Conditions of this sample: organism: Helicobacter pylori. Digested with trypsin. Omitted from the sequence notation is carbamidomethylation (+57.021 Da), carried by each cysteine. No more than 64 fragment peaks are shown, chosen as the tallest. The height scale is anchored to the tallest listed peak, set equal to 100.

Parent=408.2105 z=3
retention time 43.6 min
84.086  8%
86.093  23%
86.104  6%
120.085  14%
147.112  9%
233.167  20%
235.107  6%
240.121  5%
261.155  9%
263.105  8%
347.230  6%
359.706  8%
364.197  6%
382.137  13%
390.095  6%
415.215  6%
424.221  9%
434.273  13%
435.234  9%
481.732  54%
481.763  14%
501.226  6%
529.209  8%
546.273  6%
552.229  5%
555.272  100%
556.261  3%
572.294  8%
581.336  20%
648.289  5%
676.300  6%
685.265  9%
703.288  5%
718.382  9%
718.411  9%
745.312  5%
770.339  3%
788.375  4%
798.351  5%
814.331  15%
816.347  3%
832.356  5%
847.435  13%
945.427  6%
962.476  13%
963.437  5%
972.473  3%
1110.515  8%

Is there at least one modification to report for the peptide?
No reportable modification.

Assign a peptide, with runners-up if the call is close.
LFDEHFSSLK
Reliability: almost certain

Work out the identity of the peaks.
86.093 (Imm-L/I); 147.112 (y1); 233.167 (a2); 235.107 (internal FS); 261.155 (b2); 263.105 (internal FD); 347.230 (y3); 382.137 (internal DEH); 415.215 (y7-18^2); 424.221 (y7^2); 481.732 (y8^2); 529.209 (internal FDEH); 555.272 (y9^2); 581.336 (y5); 718.382 (y6); 847.435 (y7); 945.427 (b8-18); 962.476 (y8); 963.437 (b8)